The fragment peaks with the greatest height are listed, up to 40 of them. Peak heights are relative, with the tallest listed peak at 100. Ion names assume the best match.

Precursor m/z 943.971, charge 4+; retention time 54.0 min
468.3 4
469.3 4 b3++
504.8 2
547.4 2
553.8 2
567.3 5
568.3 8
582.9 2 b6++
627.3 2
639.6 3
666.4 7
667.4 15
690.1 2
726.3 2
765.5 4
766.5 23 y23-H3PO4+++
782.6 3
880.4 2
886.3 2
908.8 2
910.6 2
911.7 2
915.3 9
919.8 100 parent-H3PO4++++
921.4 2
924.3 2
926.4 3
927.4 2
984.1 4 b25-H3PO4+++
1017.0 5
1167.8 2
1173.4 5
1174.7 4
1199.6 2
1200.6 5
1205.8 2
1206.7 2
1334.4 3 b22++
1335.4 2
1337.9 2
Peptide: [TMTpro]-K[TMTpro]AEGVALTNATGAVESTSQAGDRGS[Phospho]VSSYDR
Estimated confidence: likely, 65%
Next best: other (unlikely, 35%)
Observed mass: 3771.855 Da

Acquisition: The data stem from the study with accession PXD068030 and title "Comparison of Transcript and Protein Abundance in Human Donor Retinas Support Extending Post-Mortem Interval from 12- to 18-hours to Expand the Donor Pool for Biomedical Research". Sample: Homo sapiens. The sample: material: retina (macular punch inferior to fovea); mixed in multiplex: post-mortem interval 12 h and 18 h, 7 donors; fraction: high pH fraction 22% acetonitrile. The peptides come from proteins digested with trypsin. Spectra were acquired by CID fragmentation; the instrument was Orbitrap Eclipse. Fragments were measured at unit resolution, so match them within 0.5 m/z.